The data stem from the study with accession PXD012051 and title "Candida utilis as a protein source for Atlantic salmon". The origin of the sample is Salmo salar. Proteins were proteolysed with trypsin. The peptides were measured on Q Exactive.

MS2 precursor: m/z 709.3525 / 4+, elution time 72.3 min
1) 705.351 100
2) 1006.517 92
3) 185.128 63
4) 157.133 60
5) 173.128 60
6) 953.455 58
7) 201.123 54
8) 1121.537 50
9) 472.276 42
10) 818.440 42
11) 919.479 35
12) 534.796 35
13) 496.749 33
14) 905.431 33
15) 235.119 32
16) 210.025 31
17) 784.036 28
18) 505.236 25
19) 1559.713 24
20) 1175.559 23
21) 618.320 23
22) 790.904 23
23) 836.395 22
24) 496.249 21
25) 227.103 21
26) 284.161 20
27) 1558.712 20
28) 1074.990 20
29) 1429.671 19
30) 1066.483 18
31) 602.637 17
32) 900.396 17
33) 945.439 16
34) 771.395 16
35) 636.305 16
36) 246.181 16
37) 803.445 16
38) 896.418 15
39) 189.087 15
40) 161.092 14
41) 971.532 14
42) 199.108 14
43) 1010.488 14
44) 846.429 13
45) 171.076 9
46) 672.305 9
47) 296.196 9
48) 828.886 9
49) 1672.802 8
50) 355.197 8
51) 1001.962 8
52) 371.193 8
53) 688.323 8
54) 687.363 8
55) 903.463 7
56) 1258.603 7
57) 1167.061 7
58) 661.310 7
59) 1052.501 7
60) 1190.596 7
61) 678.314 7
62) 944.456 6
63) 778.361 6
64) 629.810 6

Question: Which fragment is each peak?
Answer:
m/z 157.13: a2
m/z 161.09: TS-CO internal
m/z 171.08: TS-H2O internal
m/z 173.13: SL-CO internal
m/z 185.13: b2
m/z 189.09: TS internal
m/z 201.12: SL internal
m/z 235.12: PH internal
m/z 355.20: b4-H2O
m/z 505.24: y4
m/z 618.32: y5
m/z 629.81: y11^2+
m/z 678.31: y12-NH3^2+
m/z 688.32: y6-NH3
m/z 705.35: y6
m/z 818.44: y7
m/z 836.40: y15^2+
m/z 896.42: y16-NH3^2+
m/z 919.48: y8
m/z 944.46: y17-H2O^2+
m/z 953.46: y17^2+
m/z 1001.96: y18-NH3^2+
m/z 1006.52: y9
m/z 1010.49: y18^2+
m/z 1066.48: y19-NH3^2+
m/z 1074.99: y19^2+
m/z 1121.54: y10
m/z 1258.60: y11
m/z 1429.67: y13
m/z 1558.71: y14
m/z 1559.71: y14 13C

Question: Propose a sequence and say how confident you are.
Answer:
* LATSLSLENPHIEGNHDSTISLNTDR | 99%

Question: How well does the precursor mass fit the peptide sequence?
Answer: Computed m/z 709.3533, giving -1.2 ppm error.

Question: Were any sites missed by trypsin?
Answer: No site was missed.

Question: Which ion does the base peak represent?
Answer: Assignment for m/z 705.351: y6, i.e. the last 6 residues (SLNTDR), charge 1+.

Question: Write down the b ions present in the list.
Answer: b2.